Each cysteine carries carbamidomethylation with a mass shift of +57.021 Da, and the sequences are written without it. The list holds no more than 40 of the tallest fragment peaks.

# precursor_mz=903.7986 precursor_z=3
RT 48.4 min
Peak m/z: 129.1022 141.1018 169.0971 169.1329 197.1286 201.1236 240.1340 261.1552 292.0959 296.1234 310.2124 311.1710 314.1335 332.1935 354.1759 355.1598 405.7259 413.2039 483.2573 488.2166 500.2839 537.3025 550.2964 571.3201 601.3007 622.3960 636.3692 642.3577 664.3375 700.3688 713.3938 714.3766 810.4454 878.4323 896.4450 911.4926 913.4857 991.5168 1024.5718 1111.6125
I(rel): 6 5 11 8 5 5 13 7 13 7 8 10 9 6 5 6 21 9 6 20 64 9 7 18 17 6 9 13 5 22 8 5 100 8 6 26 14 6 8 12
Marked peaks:
* 129.1022 = y1-H2O
* 141.1018 = internal PA-CO
* 169.0971 = internal PA
* 169.1329 = internal PV-CO
* 197.1286 = internal PV
* 201.1236 = internal SL
* 240.1340 = internal PAA
* 261.1552 = y2
* 292.0959 = b3
* 296.1234 = internal ESP-H2O
* 310.2124 = internal PVL
* 311.1710 = internal PAAA
* 314.1335 = internal ESP
* 332.1935 = y3
* 354.1759 = internal PAAN
* 405.7259 = y9++
* 413.2039 = internal PSEV
* 483.2573 = y5-NH3
* 488.2166 = b5
* 500.2839 = y5
* 537.3025 = b6-CH4SO
* 571.3201 = y6
* 601.3007 = b6
* 622.3960 = internal PVLVNV
* 636.3692 = b7-CH4SO
* 642.3577 = y7
* 700.3688 = b7
* 713.3938 = y8
* 810.4454 = y9
* 896.4450 = b9-NH3
* 911.4926 = y10
* 913.4857 = b9
* 1024.5718 = y11
* 1111.6125 = y12
Peptide call: SGM[+15.9949]PVLVNVGESPSEVSLTPAAAPAANK (confidence 99%)
Molecular formula: C116H193N31O41S | Error: +1.8 ppm | Bonds covered: 15 of 27 | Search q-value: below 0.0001 | Precursor neutral mass: 2708.374 Da | Residues whose order the peaks leave open: S1-M3, P4-V5, N8-V9, G10-V16, P24-A25, N27-K28

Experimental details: The protein sample was treated with trypsin for digestion. Run on Q Exactive, fragmented with HCD.